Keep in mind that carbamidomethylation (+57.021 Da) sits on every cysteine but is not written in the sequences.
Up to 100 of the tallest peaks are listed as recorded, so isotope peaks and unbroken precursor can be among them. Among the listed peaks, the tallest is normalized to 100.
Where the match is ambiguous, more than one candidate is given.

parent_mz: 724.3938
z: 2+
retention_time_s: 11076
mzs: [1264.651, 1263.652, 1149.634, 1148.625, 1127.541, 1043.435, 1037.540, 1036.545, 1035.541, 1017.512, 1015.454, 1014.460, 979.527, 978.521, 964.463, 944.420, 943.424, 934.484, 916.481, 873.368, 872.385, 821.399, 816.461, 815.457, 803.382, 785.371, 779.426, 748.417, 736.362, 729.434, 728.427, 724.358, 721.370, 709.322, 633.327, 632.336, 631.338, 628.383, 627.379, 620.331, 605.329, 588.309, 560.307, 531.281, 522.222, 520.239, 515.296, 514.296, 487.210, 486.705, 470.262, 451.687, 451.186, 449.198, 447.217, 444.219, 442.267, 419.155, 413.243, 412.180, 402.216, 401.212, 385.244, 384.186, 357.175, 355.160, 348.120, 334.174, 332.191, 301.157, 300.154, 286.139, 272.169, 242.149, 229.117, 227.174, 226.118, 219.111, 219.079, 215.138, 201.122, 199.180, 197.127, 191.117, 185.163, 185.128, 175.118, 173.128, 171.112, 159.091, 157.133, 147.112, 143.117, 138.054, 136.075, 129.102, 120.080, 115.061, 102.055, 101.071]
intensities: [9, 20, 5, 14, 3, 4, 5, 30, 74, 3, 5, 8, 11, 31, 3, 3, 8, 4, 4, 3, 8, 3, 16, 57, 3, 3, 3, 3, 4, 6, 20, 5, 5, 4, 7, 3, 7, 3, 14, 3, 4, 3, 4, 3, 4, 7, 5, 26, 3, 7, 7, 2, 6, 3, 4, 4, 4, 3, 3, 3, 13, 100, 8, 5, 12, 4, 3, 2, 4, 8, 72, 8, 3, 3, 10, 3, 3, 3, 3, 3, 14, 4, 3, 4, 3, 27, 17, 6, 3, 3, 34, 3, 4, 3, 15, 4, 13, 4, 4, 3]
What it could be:
1. ALDLGYSTLIPER 0.99
Modifications: none | Elemental formula: C65H106N16O21 | Precursor error: +0.8 ppm | Explained intensity: 76% | Bond coverage: 10 of 12 | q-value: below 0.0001 | Residues whose order the peaks leave open: A1-L2, P11-E12
Fragment matches: immonium E at 102.055, immonium Y at 136.075, internal-LG-CO at 143.117, a2 at 157.133, internal-LG at 171.112, y1 at 175.118, b2 at 185.128, internal-TL-H2O at 197.127, internal-LI-CO at 199.180, internal-LD-CO at 201.122, internal-TL at 215.138, internal-LI at 227.174, internal-LD at 229.117, internal-DLG at 286.139, b3 at 300.154, b3 M+1 at 301.157, internal-LGY at 334.174, y3-NH3 at 384.186, y3 at 401.212, y3 M+1 at 402.216, a5 at 442.267, internal-DLGY at 449.198, b5 at 470.262, y4 at 514.296, y4 M+1 at 515.296, a6 at 605.329, y5 at 627.379, y5 M+1 at 628.383, b6 at 633.327, y6 at 728.427, y6 M+1 at 729.434, b8-H2O at 803.382, y7 at 815.457, y7 M+1 at 816.461, b8 at 821.399, b9-H2O at 916.481, b9 at 934.484, y8 at 978.521, y8 M+1 at 979.527, y9 at 1035.541, y9 M+1 at 1036.545, y9 M+2 at 1037.540, y10 at 1148.625, y10 M+1 at 1149.634, y11 at 1263.652, y11 M+1 at 1264.651

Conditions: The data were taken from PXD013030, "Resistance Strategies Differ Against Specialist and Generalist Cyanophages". Sample details: organism: Synechococcus; treatment: cyanophage infection. Proteins were subjected to digestion with trypsin. The measurements used Q Exactive as the mass spectrometer and HCD for fragmentation.